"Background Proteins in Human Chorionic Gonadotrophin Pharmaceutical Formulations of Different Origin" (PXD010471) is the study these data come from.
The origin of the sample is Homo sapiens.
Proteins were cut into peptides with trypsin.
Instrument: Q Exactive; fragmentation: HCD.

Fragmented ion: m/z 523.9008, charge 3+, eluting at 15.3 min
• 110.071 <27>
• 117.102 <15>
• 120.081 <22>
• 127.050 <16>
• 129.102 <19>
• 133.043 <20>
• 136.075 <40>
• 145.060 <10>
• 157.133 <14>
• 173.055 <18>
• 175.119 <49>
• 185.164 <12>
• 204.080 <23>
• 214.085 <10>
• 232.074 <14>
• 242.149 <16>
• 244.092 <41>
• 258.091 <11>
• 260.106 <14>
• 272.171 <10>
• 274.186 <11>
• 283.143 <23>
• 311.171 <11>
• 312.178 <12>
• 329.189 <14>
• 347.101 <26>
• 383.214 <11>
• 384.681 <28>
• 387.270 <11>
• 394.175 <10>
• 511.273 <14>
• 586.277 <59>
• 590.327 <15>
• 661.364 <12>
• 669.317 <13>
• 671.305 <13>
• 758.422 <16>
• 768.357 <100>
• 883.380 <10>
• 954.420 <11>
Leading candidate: GDALVC[Carbamidomethyl]ADPC[Carbamidomethyl]QAHR, very high
Modifications: carbamidomethylation on C6 and carbamidomethylation on C10; Chemical formula: C62H100N22O22S2; Bonds covered: 10 of 13; Protein's organism: Homo sapiens
Annotation:
110.07	imm H
133.04	imm C(cam)
145.06	a2+
173.06	b2+
175.12	y1+
204.08	internal C[Carbamidomethyl]A-CO
232.07	internal C[Carbamidomethyl]A
244.09	b3+
258.09	internal PC[Carbamidomethyl]
260.11	internal VC[Carbamidomethyl]
312.18	y2+
347.10	internal C[Carbamidomethyl]AD
383.21	y3+
384.68	y6++
511.27	y4+
671.31	y5+
768.36	y6+
883.38	y7+
954.42	y8+